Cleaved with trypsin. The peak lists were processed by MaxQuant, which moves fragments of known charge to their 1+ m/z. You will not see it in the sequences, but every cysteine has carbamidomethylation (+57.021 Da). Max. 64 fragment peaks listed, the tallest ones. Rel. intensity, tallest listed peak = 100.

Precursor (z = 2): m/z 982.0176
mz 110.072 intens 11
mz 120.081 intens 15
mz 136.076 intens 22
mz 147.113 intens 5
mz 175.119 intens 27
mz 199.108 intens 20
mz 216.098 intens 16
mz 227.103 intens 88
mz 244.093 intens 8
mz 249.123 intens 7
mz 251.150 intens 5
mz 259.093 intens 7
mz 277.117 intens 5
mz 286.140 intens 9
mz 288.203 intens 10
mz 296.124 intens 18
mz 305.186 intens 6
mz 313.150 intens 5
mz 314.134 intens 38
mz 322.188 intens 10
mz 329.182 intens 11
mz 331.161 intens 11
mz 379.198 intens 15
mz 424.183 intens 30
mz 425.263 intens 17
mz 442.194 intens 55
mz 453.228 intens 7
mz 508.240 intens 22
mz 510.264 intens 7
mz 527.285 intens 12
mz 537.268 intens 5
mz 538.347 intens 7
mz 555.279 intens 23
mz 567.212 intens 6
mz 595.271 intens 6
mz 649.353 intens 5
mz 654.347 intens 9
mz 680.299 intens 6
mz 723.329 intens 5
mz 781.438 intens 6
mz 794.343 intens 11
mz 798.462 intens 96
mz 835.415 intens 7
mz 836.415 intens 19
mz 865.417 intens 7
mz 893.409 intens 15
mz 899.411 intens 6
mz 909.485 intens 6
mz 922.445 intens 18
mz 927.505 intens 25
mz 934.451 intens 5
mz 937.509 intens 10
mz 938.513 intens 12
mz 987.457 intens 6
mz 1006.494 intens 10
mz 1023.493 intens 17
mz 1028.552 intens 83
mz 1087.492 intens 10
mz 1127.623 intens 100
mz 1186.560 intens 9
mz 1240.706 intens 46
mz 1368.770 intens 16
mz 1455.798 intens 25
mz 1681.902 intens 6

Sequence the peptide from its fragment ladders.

Precursor (2+) at m/z 982.0176: neutral mass 1962.021 Da.

y-ion series, C-terminus onward, starting at 19.018 (water plus a proton):
y1 175.119: +156.101 = R
y2 288.203: +113.084 = L/I
y3 425.263: +137.060 = H
y4 538.347: +113.084 = L/I
y6 798.462: +260.115 = possibly L/I + M(+15.99), or P + Y (order not shown)
y7 927.505: +129.043 = E
y8 1028.552: +101.047 = T
y9 1127.623: +99.071 = V
y10 1240.706: +113.083 = L/I
y11 1368.770: +128.064 = Q
y12 1455.798: +87.028 = S
y14 1681.902: +226.104 = possibly E + P (order not shown)
From the last y ion to the whole peptide (MH+): 281.13 = a gap of unknown composition

Start at 1.007 (a proton) and follow the b series from the N-terminus:
b(n) 379.198: +378.191 = a gap of unknown composition
b(n) 508.240: +129.042 = E
b(n) 595.271: +87.031 = S
b(n) 723.329: +128.058 = Q
b(n) 836.415: +113.086 = L/I

Across the two ladders, b 379.198 to the complement of y 1681.902: 97.06 = P

Sequence with mass gaps: (281.13 Da)PESQLVTE(260.115 Da)LHLR. Any L could be I.

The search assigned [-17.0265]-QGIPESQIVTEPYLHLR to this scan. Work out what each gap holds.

281.13 = [-17.0265]-QGI (calculated 281.138)
260.115 = PY (calculated 260.116)
Calculated mass 1962.021 Da; observed 1962.021 Da.

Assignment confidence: 99%
Annotation: imm. H 110.072; imm. Y 136.076; y1 175.119; int(PE-CO) 199.108; int(SQ) 216.098; int(PE) 227.103; int(LH) 251.150; y2 288.203; int(PES-H2O) 296.124; int(PES) 314.134; int(SQI) 329.182; b4 379.198; y3 425.263; int(PESQ) 442.194; b5 508.240; y4 538.347; int(PESQI) 555.279; b6 595.271; int(PESQIV) 654.347; b7 723.329; y6-NH3 781.438; y6 798.462; b8 836.415; y7 927.505; y8 1028.552; y9 1127.623; y10 1240.706; y11 1368.770; y12 1455.798; y14 1681.902